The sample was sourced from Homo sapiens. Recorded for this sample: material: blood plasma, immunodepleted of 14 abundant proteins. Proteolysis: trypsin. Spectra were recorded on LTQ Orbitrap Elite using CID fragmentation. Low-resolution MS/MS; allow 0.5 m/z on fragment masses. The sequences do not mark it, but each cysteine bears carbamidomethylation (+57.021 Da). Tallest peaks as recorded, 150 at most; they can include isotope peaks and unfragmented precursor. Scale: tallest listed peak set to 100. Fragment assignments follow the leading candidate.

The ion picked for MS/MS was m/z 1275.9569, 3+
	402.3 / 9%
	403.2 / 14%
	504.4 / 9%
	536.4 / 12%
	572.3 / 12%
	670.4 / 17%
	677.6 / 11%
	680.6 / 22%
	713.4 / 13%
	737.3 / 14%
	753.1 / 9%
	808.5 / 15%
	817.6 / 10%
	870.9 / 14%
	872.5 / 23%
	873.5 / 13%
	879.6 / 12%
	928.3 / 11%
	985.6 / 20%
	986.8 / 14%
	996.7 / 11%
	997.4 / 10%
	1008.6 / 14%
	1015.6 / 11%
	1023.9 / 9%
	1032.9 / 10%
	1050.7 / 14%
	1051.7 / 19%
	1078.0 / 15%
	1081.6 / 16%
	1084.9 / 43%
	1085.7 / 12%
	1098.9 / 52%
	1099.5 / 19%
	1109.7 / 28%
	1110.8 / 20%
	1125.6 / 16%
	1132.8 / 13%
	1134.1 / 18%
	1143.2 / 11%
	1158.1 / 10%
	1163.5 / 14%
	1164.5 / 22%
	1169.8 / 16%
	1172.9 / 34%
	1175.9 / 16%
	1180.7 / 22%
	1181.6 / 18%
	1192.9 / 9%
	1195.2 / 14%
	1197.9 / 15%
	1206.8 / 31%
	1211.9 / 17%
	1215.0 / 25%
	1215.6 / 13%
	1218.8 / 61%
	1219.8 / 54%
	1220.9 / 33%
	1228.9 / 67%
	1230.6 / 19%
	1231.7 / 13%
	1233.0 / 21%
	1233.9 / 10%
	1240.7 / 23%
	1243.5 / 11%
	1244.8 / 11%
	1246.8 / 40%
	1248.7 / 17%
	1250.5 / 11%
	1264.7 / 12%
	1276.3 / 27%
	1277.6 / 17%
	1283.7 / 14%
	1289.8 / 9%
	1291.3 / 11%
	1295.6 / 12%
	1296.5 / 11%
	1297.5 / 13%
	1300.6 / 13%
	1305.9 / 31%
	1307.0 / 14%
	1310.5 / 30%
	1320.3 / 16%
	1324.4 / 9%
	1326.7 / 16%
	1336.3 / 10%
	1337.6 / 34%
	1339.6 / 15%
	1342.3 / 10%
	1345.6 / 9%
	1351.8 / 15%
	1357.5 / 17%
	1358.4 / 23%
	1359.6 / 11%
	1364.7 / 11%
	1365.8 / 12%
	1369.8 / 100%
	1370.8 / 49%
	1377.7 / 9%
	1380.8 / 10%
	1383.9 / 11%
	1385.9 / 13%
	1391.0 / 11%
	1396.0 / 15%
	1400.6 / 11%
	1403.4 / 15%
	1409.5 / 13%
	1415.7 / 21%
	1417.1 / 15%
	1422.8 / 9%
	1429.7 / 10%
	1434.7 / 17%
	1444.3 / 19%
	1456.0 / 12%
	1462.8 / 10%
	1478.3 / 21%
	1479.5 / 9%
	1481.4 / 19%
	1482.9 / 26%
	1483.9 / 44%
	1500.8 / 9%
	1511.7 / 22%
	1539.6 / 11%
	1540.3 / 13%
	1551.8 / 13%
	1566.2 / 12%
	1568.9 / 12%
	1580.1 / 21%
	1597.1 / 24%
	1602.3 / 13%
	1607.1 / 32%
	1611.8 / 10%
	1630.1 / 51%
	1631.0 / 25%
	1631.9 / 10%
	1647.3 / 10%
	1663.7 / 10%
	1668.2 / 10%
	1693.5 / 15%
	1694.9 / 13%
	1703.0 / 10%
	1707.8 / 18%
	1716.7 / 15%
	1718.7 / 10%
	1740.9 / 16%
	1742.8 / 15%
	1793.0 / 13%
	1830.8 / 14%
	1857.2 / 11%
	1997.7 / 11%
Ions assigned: [(713.4, "b6-H2O"), (872.5, "y8"), (873.5, "y8 13C"), (985.6, "y9"), (1098.9, "b19 2+"), (1109.7, "b9"), (1110.8, "b9 13C"), (1158.1, "y21 2+"), (1180.7, "b10"), (1181.6, "b10 13C"), (1228.9, "b21 2+"), (1351.8, "y13-H2O"), (1364.7, "b12-H2O"), (1369.8, "y13"), (1370.8, "y13 13C"), (1482.9, "y14"), (1483.9, "y27 2+"), (1607.1, "b29 2+"), (1630.1, "y15"), (1631.0, "y15 13C"), (1703.0, "y30 2+")]
First choice: FATTFYQHLADSKNDNDNIFLSPLSISTAFAM[+15.9949]TK with an M+1 precursor
Estimated confidence: 0.70
Other contenders: FATTFYQHLADSKN[+0.9840]DNDNIFLSPLSISTAFAM[+15.9949]TK, 0.05